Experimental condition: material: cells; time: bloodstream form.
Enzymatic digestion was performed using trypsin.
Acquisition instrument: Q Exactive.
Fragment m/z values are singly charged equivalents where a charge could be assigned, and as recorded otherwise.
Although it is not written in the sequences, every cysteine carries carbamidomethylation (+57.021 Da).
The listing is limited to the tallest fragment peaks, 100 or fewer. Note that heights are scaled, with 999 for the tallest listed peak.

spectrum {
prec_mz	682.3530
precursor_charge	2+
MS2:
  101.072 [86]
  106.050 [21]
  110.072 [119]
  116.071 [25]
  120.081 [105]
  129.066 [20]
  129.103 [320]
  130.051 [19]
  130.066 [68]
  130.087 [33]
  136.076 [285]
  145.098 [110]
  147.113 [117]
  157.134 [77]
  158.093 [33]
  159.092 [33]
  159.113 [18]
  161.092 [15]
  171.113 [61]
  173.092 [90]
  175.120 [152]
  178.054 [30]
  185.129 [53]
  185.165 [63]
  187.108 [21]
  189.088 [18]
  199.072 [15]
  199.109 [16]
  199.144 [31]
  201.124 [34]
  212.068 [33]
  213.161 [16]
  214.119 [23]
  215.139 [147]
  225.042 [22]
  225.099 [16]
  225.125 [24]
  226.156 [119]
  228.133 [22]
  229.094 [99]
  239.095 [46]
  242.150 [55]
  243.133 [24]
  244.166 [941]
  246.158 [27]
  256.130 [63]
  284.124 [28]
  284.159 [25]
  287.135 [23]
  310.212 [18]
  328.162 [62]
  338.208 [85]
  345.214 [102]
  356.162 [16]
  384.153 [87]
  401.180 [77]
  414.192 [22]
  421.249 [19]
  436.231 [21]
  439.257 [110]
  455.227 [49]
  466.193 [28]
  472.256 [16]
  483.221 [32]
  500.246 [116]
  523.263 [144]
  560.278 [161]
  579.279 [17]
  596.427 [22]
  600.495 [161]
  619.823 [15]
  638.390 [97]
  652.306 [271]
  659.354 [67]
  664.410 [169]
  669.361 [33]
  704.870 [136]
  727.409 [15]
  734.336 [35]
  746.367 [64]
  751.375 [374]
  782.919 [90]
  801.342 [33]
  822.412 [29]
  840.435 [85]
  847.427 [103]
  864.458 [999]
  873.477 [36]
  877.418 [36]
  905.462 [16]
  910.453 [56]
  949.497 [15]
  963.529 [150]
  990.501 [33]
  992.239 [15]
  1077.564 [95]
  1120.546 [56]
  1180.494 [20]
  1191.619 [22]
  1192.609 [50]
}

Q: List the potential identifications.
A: TANNVLVESGGFR (confidence 99%)

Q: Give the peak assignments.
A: 175.12 y1, 436.23 y4, 523.26 y5, 652.31 y6, 751.38 y7, 864.46 y8, 963.53 y9, 1077.56 y10, 1191.62 y11, 173.09 b2, 287.14 b3, 401.18 b4, 500.25 b5, 158.09 y1-17, 847.43 y8-17, 384.15 b4-17, 483.22 b5-17, 145.10 a2, 472.26 a5, 328.16 int NNV, 120.08 imm(F)

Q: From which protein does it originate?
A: RRM domain-containing protein (Tb03.27F10.290, Q57WY6), residues 56 to 68.

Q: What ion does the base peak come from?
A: The peak at m/z 864.458 is the ion y8, which here means the last 8 residues (LVESGGFR), charge 1+.